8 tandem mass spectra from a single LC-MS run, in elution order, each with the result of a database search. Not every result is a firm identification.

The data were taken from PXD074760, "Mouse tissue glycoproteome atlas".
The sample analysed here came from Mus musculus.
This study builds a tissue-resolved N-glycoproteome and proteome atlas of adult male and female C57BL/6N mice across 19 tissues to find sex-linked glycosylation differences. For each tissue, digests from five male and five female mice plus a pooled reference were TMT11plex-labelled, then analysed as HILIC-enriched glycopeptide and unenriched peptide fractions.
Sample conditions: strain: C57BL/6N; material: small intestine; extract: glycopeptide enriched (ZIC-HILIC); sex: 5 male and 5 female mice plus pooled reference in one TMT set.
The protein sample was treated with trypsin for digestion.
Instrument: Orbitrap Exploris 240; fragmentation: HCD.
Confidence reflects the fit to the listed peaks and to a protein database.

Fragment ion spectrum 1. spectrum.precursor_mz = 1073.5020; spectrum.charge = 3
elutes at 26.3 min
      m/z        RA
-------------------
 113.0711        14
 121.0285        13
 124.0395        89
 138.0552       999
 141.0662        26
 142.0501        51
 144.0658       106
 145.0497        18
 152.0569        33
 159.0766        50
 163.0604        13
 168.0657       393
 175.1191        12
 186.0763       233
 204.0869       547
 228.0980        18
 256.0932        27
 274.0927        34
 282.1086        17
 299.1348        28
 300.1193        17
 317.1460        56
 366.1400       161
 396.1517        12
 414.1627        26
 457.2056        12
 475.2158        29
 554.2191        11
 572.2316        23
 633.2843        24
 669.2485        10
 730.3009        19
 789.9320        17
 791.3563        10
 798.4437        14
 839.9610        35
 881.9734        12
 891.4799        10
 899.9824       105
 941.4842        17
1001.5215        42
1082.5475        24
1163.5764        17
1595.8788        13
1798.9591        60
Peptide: unidentified
Neutral mass: 3217.484 Da

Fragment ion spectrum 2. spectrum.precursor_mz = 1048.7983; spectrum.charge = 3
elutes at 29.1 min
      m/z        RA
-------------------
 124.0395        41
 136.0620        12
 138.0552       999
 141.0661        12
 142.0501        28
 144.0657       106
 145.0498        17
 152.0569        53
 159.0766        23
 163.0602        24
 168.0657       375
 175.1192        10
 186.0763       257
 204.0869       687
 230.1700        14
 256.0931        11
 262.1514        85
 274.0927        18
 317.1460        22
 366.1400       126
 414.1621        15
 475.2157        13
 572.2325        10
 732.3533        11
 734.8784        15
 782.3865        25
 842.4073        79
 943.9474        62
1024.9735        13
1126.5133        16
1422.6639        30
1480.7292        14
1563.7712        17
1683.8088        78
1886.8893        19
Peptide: [TMT6plex]-SC[Carbamidomethyl]INESAIDSR plus an N-glycan near 1664 Da; its composition is open (prob. 0.90)
Neutral mass: 3143.373 Da
Fragment matches:
138.0552,ox HexNAc fragment
141.0661,internal-SA-H2O
144.0657,ox HexNAc fragment
159.0766,internal-SA
168.0657,ox HexNAc-2H2O
175.1192,y1
186.0763,ox HexNAc-H2O
204.0869,ox HexNAc
230.1700,intact tag
262.1514,y2
366.1400,ox HexHexNAc
842.4073,Y1²⁺
943.9474,Y2²⁺
1024.9735,Y3²⁺
1480.7292,Y0
1683.8088,Y1
1886.8893,Y2

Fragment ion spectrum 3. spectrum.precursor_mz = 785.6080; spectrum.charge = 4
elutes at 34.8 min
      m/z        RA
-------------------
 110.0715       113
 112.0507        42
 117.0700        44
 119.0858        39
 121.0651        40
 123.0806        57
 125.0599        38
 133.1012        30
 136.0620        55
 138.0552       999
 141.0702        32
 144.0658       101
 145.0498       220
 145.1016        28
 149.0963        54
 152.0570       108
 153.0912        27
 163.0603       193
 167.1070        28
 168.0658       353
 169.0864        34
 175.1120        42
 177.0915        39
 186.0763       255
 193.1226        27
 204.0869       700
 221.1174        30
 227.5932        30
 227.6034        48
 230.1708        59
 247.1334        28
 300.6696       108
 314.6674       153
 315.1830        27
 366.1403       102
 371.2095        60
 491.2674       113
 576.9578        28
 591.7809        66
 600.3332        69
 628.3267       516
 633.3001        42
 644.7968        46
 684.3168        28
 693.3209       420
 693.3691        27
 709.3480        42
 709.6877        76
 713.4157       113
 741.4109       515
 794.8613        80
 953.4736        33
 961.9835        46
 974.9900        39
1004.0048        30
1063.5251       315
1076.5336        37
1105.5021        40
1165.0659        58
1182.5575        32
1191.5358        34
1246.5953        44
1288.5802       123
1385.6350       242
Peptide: [TMT6plex]-SSSHLPPSSYFNASGR, glycosylated (about 1216 Da of glycan, composition uncertain) (prob. 0.90)
Neutral mass: 3138.403 Da
Fragment matches:
110.0715,H immonium
138.0552,ox HexNAc fragment
144.0658,ox HexNAc fragment
168.0658,ox HexNAc-2H2O
186.0763,ox HexNAc-H2O
204.0869,ox HexNAc
230.1708,intact tag
314.6674,b4²⁺
366.1403,ox HexHexNAc
371.2095,b5²⁺
491.2674,b3
591.7809,y11²⁺
600.3332,a4
628.3267,b4
709.3480,Y1³⁺
709.6877,Y1³⁺ isotope
713.4157,a5
741.4109,b5
961.9835,Y0²⁺
1063.5251,Y1²⁺
1165.0659,Y2²⁺
1182.5575,y11

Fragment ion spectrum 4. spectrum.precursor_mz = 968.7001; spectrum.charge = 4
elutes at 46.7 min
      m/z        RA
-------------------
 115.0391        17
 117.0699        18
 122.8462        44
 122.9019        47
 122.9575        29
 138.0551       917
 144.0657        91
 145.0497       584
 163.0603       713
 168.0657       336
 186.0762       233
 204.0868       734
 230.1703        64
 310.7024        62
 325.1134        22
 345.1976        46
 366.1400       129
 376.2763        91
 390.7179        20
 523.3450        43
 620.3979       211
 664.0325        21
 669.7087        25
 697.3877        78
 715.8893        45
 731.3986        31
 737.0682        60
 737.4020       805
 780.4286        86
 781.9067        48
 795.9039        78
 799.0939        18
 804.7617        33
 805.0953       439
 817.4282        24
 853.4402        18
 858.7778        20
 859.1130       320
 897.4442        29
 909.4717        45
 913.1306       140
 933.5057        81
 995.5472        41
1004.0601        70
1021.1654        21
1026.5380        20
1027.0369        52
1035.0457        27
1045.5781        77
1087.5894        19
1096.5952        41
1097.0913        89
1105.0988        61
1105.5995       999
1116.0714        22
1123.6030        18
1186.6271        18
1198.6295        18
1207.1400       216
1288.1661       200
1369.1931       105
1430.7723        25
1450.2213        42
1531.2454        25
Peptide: [TMT6plex]-DIGRNVTIEC[Carbamidomethyl]PFK[TMT6plex] plus an N-glycan near 1865 Da; its composition is open (prob. 0.90)
Neutral mass: 3870.771 Da
Fragment matches:
138.0551,ox HexNAc fragment
144.0657,ox HexNAc fragment
168.0657,ox HexNAc-2H2O
186.0762,ox HexNAc-H2O
204.0868,ox HexNAc
230.1703,intact tag
310.7024,y3²⁺
345.1976,b1
366.1400,ox HexHexNAc
376.2763,y1
390.7179,y4²⁺
523.3450,y2
620.3979,y3
669.7087,Y0³⁺
737.4020,Y1³⁺
780.4286,y4
805.0953,Y2³⁺
859.1130,Y3³⁺
909.4717,y5
913.1306,Y4³⁺
1004.0601,Y0²⁺
1105.5995,y7-H2O
1123.6030,y7
1207.1400,Y2²⁺
1288.1661,Y3²⁺
1369.1931,Y4²⁺
1450.2213,Y5²⁺

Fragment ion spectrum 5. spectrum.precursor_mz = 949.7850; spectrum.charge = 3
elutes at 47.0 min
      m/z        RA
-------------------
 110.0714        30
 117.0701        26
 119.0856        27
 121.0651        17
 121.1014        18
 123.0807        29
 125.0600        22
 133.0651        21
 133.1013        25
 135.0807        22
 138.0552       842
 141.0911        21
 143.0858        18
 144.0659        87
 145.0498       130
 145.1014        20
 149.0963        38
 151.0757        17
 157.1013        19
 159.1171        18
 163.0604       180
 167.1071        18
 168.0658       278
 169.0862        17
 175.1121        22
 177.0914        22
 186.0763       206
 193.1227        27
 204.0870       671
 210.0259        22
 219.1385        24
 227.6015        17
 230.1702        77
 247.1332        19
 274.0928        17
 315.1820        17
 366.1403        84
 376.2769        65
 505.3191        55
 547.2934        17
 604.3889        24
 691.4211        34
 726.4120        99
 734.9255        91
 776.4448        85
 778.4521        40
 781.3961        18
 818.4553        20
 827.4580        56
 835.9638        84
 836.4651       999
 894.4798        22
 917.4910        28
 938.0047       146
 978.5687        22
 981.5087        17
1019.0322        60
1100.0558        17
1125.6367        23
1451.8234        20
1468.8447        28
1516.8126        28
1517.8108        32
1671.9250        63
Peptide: [TMT6plex]-NFSLSSVEK[TMT6plex] with an N-glycan of about 1378 Da, composition not settled (prob. 0.90)
Neutral mass: 2846.333 Da
Fragment matches:
138.0552,ox HexNAc fragment
144.0659,ox HexNAc fragment
168.0658,ox HexNAc-2H2O
186.0763,ox HexNAc-H2O
204.0870,ox HexNAc
230.1702,intact tag
366.1403,ox HexHexNAc
376.2769,y1
505.3191,y2
604.3889,y3
691.4211,y4
734.9255,Y0²⁺
778.4521,y5
836.4651,Y1²⁺
938.0047,Y2²⁺
978.5687,y7
1019.0322,Y3²⁺
1100.0558,Y4²⁺
1125.6367,y8
1468.8447,Y0
1671.9250,Y1

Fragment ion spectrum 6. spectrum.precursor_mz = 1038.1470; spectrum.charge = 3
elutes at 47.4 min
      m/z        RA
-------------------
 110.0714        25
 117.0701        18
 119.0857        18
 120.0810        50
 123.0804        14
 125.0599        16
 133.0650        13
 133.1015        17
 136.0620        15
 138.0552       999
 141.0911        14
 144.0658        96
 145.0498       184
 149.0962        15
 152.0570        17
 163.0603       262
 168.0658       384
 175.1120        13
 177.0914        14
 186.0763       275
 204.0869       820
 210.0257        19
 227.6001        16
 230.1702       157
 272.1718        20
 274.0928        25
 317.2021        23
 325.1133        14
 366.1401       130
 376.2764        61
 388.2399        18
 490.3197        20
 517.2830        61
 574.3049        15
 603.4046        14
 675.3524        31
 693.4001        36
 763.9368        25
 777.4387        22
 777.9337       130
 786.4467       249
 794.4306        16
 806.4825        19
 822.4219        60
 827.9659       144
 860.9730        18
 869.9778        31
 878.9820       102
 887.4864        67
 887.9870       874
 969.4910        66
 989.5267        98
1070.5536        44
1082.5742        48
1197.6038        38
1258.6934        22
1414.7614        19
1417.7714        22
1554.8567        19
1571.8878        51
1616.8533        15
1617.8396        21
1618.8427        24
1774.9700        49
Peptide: [TMT6plex]-SAEGTFFIN[Glycan:HexNAc2Hex7]K[TMT6plex] (prob. 0.90)
PTMs: a TMT 6/10/11-plex tag on the N-terminus, an N-glycan of composition HexNAc2Hex7 on N9 and a TMT 6/10/11-plex tag on K10 | Calculated mass: 3111.4046 Da | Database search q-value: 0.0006 | Protein match: Beta-hexosaminidase subunit alpha (Hexa, P29416) | Neutral mass: 3111.419 Da
Fragment matches:
120.0810,F immonium
138.0552,ox HexNAc fragment
144.0658,ox HexNAc fragment
168.0658,ox HexNAc-2H2O
186.0763,ox HexNAc-H2O
204.0869,ox HexNAc
230.1702,intact tag
317.2021,b1
366.1401,ox HexHexNAc
376.2764,y1
388.2399,b2
490.3197,y2
517.2830,b3
574.3049,b4
603.4046,y3
675.3524,b5
786.4467,Y0²⁺
794.4306,a6
822.4219,b6
887.9870,Y1²⁺
969.4910,b7
989.5267,Y2²⁺
1070.5536,Y3²⁺
1082.5742,b8
1571.8878,Y0
1774.9700,Y1

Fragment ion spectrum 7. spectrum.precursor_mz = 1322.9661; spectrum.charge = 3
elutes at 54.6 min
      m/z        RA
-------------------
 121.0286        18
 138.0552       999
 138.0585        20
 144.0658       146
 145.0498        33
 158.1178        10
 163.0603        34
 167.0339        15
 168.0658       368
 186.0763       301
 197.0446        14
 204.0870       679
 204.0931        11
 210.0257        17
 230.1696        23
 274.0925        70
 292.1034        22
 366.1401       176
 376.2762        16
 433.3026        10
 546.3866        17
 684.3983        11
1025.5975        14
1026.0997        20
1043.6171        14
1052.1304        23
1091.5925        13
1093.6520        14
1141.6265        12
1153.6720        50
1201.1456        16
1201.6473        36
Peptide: no confident match
Neutral mass: 3965.876 Da

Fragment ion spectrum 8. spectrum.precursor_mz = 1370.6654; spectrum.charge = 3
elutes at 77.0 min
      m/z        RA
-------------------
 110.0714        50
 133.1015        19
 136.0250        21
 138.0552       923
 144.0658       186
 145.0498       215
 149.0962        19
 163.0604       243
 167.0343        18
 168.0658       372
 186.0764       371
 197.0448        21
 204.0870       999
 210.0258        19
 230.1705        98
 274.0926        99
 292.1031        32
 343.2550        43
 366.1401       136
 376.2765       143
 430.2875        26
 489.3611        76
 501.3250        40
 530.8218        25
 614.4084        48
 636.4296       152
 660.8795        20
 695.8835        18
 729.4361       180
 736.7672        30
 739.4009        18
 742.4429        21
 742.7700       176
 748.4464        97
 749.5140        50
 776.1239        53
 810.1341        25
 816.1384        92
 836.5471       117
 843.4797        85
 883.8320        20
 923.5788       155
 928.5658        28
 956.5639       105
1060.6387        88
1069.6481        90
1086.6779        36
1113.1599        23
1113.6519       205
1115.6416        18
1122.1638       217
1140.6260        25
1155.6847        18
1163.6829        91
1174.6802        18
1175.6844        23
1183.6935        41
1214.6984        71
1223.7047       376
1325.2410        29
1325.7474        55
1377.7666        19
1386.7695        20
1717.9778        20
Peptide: [TMT6plex]-LSALDNLLNHSSIFLK[TMT6plex] plus an N-glycan near 1865 Da; its composition is open, taking the precursor as the M+2 isotope peak (prob. 0.90)
Neutral mass: 4108.974 Da
Fragment matches:
110.0714,H immonium
138.0552,ox HexNAc fragment
144.0658,ox HexNAc fragment
168.0658,ox HexNAc-2H2O
186.0764,ox HexNAc-H2O
204.0870,ox HexNAc
230.1705,intact tag
343.2550,b1
366.1401,ox HexHexNAc
376.2765,y1
430.2875,b2
489.3611,y2
501.3250,b3
530.8218,y7²⁺
614.4084,b4
636.4296,y3
660.8795,b10²⁺
695.8835,b11-NH3²⁺
729.4361,b5
739.4009,b12-NH3²⁺
748.4464,Y0³⁺
749.5140,y4
816.1384,Y1³⁺
836.5471,y5
843.4797,b6
883.8320,Y2³⁺
923.5788,y6
928.5658,a7
956.5639,b7
1060.6387,y7
1069.6481,b8
1122.1638,Y0²⁺
1174.6802,y8
1175.6844,y8 isotope
1183.6935,b9
1223.7047,Y1²⁺
1325.2410,Y2²⁺
1325.7474,Y2²⁺ isotope